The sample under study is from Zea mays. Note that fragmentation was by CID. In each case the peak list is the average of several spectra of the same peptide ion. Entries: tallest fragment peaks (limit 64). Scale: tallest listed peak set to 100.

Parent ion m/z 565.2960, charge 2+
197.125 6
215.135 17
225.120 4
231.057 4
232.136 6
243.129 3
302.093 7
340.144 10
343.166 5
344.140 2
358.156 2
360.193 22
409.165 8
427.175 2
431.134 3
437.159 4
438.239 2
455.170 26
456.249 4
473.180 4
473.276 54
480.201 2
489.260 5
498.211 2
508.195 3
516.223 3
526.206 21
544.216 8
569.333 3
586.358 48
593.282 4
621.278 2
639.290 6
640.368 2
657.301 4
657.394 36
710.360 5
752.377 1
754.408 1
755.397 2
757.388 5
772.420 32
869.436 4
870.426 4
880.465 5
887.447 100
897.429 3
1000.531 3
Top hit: EIDDALLQGR
Assignment confidence: firm, 99%
Monoisotopic mass: 1128.5775 Da
Intensity explained: 88%
Backbone bonds with an ion: 8 of 9
Peak assignments: y8+ (887.447) | y4+ (473.276) | y5+ (586.358) | y6+ (657.394) | y7+ (772.420) | b4-H2O+ (455.170) | y3+ (360.193) | b5-H2O+ (526.206) | a2+ (215.135) | b3-H2O+ (340.144) | b5+ (544.216) | internal-DDA (302.093) | b6-H2O+ (639.290) | y2+ (232.136) | y3-NH3+ (343.166) | y8-NH3+ (870.426) | y8-H2O+ (869.436) | y4-NH3+ (456.249) | internal-DD (231.057) | b2-H2O+ (225.120) | b6+ (657.301) | b4+ (473.180) | b2+ (243.129) | y9+ (1000.531) | a5+ (516.223) | y5-NH3+ (569.333) | internal-IDD (344.140) | y7-NH3+ (755.397) | y6-NH3+ (640.368) | b3+ (358.156) | b7-H2O+ (752.377) | y7-H2O+ (754.408)